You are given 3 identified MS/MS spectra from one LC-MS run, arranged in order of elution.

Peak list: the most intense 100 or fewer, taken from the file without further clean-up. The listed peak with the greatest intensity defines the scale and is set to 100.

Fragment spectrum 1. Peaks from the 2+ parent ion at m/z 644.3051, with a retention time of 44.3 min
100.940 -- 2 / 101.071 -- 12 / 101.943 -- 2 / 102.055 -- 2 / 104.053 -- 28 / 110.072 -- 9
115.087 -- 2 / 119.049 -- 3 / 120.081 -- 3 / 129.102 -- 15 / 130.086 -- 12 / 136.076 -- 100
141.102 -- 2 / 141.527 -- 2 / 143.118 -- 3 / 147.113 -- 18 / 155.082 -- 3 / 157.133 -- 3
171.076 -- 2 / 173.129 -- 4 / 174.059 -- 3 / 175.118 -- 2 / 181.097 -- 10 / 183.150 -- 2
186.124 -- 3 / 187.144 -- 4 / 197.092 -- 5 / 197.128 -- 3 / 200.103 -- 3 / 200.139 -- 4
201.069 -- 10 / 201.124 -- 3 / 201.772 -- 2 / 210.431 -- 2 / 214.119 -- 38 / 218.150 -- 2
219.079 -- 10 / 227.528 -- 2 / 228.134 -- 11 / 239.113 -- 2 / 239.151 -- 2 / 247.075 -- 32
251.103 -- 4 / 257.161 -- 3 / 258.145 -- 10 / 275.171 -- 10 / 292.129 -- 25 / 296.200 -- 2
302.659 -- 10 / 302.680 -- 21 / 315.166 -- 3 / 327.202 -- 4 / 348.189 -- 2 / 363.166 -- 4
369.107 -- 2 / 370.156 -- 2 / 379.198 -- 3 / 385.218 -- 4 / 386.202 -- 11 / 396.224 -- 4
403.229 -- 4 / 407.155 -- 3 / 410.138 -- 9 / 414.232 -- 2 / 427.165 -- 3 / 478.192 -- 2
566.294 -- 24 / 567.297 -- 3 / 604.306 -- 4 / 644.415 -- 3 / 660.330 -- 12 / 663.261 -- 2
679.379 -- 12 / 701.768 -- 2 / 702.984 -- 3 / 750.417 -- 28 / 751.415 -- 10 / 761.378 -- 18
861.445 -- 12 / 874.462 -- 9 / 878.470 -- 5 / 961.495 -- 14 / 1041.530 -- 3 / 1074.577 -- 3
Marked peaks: y1 +K (147.113), y2 +Q (275.171), y3 +Q (403.229), y4 +Y (566.294), y5 +L (679.379), y6 +A (750.417), y7 +Q (878.470), y8 +Y (1041.530), b2 +MD (247.075), b3 +Y (410.138), y1-18 (129.102), y1-17 (130.086), y2-18 (257.161), y2-17 (258.145), y3-18 (385.218), y3-17 (386.202), y7-17 (861.445), a2 (219.079), QA internal (200.103), YQ internal (292.129), ALY internal (348.189), YQA internal (363.166), DYQ internal (407.155), DYQA internal (478.192), Imm-Q (101.071), Imm-M (104.053), Imm-Y (136.076), y4+i (567.297), y6+i (751.415)
Candidates:
1. MDYQALYQQK | 0.99
Formula: C57H86N14O18S | Calculated monoisotopic mass: 1286.5965 Da | Stretches of unproven order: M1-D2

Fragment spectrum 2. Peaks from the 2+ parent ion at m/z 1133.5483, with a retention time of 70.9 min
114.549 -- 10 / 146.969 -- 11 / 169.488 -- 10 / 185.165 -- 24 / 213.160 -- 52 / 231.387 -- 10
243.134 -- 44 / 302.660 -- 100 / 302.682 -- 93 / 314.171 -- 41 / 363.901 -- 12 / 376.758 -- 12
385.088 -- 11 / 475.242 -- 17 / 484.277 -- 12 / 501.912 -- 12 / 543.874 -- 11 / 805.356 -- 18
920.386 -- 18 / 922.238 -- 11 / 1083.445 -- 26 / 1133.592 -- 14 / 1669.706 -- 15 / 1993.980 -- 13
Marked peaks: y3 +WNR (475.242), y6 +TND (805.356), y7 +D (920.386), y8 +Y (1083.445), y14 (1669.706), b2 +LV (213.160), a2 (185.165), LEA internal (314.171)
Candidates:
1. LVLEAAGSNTQVYDTNDWNR | 0.90
Formula: C97H148N28O35 | Calculated monoisotopic mass: 2265.0662 Da | Stretches of unproven order: L1-V2, L3-A6, G7-V12, T15-D17, W18-R20

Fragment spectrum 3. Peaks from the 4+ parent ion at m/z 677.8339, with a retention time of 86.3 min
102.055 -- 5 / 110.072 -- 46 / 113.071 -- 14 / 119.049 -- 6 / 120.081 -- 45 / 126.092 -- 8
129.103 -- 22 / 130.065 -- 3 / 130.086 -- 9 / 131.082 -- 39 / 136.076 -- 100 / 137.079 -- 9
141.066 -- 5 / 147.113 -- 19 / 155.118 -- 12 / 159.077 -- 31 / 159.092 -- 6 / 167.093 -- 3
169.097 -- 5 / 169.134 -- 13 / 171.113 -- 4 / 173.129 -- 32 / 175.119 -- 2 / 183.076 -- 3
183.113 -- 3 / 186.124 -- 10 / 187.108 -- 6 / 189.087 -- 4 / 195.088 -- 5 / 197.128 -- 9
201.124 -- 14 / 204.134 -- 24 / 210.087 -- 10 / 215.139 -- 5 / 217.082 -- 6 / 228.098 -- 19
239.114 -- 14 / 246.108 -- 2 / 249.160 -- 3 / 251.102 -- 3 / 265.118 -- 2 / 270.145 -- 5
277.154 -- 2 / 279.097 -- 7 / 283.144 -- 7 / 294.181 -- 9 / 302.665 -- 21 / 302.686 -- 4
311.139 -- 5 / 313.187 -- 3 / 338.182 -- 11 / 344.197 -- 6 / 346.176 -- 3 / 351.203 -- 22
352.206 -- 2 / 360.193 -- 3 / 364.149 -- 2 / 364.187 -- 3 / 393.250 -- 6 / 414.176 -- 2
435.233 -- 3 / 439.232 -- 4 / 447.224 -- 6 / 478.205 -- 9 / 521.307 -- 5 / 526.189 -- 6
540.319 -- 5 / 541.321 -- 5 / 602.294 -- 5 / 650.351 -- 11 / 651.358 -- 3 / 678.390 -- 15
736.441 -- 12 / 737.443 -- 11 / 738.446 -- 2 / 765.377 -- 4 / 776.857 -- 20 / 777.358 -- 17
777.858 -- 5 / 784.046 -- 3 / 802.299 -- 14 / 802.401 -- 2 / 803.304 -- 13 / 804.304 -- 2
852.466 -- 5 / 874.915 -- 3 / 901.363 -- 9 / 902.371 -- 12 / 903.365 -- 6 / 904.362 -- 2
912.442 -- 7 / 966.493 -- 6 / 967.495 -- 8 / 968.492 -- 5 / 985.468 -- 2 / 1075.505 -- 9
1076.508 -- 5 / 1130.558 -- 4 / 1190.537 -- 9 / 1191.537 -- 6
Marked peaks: y1 +K (147.113), y2 +G (204.134), y3 +F (351.203), y5 +GL (521.307), y6 +E (650.351), y7 +D (765.377), y8 +F (912.442), y9 +Y (1075.505), y10 +D (1190.537), y14^2 (776.857), y16^2 +PV (874.915), y21^3 (784.046), b2 +AS (159.077), b3 +S (246.108), y1-18 (129.103), y1-17 (130.086), y2-18 (186.124), y2-17 (187.108), b2-18 (141.066), b3-18 (228.098), a2 (131.082), GH-28 internal (167.093), PA internal (169.097), PV-28 internal (169.134), GL internal (171.113), SL-28 internal (173.129), SL-18 internal (183.113), GH internal (195.088), PV internal (197.128), SL internal (201.124), HT internal (239.114), LY-28 internal (249.160), DY-28 internal (251.102), YT internal (265.118), LY internal (277.154), DY internal (279.097), YF-28 internal (283.144), PVP internal (294.181), YF internal (311.139), TVH internal (338.182), SLY-18 internal (346.176), SLY internal (364.187), VHTP internal (435.233), TVHT internal (439.232), EGLF internal (447.224), PAGHD internal (478.205), Imm-E (102.055), Imm-H (110.072), Imm-F (120.081), Imm-Y (136.076), Imm-Y+i (137.079), y3+i (352.206), y6+i (651.358), y14^2+i (777.358), y14^2+2i (777.858), y9+i (1076.508), y10+i (1191.537)
Candidates:
1. ASSLYTVHTPVPAGHDYFDEGLFGK | 0.99
Formula: C125H178N30O38 | Calculated monoisotopic mass: 2707.2918 Da | Stretches of unproven order: A1-S2, Y5-T9, P10-V11, P12-H15, G21-L22

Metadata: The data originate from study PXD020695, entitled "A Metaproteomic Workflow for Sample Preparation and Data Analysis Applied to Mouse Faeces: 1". Protease: trypsin. Spectra from Q Exactive HF, fragmentation method HCD.